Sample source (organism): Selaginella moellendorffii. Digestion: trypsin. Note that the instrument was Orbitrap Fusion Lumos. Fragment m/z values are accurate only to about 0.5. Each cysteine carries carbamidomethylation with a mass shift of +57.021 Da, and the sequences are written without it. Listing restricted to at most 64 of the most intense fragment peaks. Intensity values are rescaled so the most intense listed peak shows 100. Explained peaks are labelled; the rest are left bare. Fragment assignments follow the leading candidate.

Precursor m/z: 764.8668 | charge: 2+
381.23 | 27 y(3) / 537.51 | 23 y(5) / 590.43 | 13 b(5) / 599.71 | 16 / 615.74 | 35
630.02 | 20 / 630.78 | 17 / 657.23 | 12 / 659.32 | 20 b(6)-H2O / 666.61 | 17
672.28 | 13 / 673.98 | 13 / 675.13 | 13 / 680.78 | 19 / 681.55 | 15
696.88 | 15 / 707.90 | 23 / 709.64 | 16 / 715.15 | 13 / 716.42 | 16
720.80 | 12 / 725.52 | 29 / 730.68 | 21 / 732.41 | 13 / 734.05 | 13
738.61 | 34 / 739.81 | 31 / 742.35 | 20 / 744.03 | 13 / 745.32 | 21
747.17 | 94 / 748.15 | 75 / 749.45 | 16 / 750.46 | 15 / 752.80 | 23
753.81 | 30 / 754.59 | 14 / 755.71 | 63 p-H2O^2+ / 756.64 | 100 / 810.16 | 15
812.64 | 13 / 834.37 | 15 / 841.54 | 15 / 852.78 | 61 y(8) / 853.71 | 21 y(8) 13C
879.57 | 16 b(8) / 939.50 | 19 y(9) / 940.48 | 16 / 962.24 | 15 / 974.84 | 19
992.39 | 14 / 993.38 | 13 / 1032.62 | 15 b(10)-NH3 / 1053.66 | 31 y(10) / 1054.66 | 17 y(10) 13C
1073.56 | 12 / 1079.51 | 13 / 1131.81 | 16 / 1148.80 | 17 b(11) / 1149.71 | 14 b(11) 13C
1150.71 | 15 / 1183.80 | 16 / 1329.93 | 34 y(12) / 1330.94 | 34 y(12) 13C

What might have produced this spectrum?
* AQFENSSDIGVFSK (99%)

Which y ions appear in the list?
y3, y5, y8, y9, y10 and y12.

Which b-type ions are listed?
b5, b8 and b11.